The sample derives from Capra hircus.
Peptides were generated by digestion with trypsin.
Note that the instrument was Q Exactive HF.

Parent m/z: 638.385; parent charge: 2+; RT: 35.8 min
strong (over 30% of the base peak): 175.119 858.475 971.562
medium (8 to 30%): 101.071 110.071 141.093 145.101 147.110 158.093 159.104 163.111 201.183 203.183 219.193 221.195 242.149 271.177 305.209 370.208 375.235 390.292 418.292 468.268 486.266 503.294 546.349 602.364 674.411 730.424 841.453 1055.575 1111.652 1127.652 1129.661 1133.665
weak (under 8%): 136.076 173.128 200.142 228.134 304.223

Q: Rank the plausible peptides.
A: (itraq8)-LQQVQSLR (confidence 0.99)

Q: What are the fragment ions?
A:
- 101.071: imm Q
- 158.093: y1-NH3
- 175.119: y1
- 228.134: internal QV
- 271.177: y2-NH3
- 375.235: y3
- 418.292: b1
- 486.266: y4-NH3
- 503.294: y4
- 546.349: b2
- 602.364: y5
- 674.411: b3
- 730.424: y6
- 841.453: y7-NH3
- 858.475: y7
- 971.562: b6-NH3

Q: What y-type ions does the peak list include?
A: y1, y3, y4, y5, y6 and y7.